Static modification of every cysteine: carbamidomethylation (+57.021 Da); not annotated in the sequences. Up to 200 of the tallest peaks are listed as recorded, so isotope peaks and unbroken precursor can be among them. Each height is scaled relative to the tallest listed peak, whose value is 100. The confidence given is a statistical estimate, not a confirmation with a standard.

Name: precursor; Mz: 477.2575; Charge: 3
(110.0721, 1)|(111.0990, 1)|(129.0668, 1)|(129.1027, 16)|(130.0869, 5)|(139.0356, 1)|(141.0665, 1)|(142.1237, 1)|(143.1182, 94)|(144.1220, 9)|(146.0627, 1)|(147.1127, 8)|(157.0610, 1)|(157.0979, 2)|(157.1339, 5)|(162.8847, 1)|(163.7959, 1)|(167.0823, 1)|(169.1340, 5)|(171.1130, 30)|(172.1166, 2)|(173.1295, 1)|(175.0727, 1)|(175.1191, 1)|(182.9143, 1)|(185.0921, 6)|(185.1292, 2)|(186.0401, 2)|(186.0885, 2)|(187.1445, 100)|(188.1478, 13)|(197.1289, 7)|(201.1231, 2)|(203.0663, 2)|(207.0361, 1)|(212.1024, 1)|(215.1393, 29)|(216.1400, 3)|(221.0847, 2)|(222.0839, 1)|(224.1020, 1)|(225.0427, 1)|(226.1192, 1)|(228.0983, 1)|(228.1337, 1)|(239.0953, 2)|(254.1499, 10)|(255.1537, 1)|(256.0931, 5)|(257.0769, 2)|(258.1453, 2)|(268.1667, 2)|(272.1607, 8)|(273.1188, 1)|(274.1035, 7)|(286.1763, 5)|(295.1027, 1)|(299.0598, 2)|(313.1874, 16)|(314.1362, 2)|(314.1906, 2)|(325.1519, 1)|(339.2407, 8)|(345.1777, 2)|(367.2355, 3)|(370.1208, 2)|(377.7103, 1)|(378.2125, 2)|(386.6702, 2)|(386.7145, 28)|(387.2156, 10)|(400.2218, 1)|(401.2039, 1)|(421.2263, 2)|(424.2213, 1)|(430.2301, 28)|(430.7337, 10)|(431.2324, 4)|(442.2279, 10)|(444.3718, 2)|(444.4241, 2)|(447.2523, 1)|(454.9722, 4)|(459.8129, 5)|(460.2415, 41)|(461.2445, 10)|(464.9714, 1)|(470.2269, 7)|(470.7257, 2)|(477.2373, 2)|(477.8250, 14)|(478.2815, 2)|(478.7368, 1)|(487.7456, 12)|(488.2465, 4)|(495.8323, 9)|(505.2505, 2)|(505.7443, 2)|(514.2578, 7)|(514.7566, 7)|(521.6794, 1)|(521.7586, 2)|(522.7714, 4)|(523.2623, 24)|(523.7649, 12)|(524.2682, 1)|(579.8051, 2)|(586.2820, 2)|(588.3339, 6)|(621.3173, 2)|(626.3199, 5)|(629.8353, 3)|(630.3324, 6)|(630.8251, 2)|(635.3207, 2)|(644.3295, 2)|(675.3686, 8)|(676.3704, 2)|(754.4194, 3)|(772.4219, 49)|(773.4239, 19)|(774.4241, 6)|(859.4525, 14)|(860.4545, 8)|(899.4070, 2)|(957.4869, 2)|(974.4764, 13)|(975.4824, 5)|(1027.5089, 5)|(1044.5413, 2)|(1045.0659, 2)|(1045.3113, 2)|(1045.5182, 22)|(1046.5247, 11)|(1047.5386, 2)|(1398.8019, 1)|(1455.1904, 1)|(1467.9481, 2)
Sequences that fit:
1. AVTIAN(deam)SPSKPSEK	0.99
Modified residues: deamidation on N6; Calculated monoisotopic mass: 1428.7460 Da; Mass error: +3.2 ppm; Protein match: Serum response factor-binding protein 1 (SRFBP1, Q8NEF9); Residues: 197-210; Measured neutral mass: 1428.751 Da
Fragment annotation:
int. TI-CO 187.1445
a2 143.1182
y7 772.4219
y4 460.2415
b2 171.1130
int. TI 215.1393
y8^2 430.2301
y7^2 386.7145
y10^2 523.2623
y10 1045.5182
y7 iso1 773.4239
int. PSK 313.1874
y1-H2O 129.1027
y8 859.4525
int. TI-CO iso1 188.1478
y9 974.4764
y9^2 487.7456
y10^2 iso1 523.7649
y10 iso1 1046.5247
b3-H2O 254.1499
y4 iso1 461.2445
y8^2 iso1 430.7337
y7^2 iso1 387.2156
y4-H2O 442.2279
a2 iso1 144.1220
y6 675.3686
y1 147.1127
b3 272.1607
y8 iso1 860.4545
int. TI-H2O 197.1289
y10-H2O^2 iso1 514.7566
y10-H2O^2 514.2578
int. AN(deam)S 274.1035
y12^2 630.3324
y7 iso2 774.4241
y5 588.3339
int. SP 185.0921
y1-NH3 130.0869
int. TIA 286.1763
int. PSKPSE 626.3199
y10-H2O 1027.5089
int. AN(deam)S-H2O 256.0931
int. IA-CO 157.1339
y9 iso1 975.4824
y9^2 iso1 488.2465
y8^2 iso2 431.2324
b4-H2O 367.2355
int. TI iso1 216.1400
int. IA 185.1292
y2-H2O 258.1453
y6 iso1 676.3704
y8-H2O^2 421.2263
y12-H2O^2 621.3173
int. VT 201.1231
int. SP-CO 157.0979
int. N(deam)S 203.0663
int. PSE 314.1362
int. PSK iso1 314.1906
y11^2 579.8051
b2 iso1 172.1166
int. TIA-H2O 268.1667
y3-H2O 345.1777
int. SPSK 400.2218
y7-H2O^2 377.7103
y10^2 iso2 524.2682
int. TIAN(deam) 401.2039
int. SP-H2O 167.0823
int. VT-CO 173.1295
int. N(deam)S-CO 175.0727
b3-H2O iso1 255.1537

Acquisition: The sample is from Homo sapiens. Enzyme used for proteolysis: trypsin. Fragmented using HCD.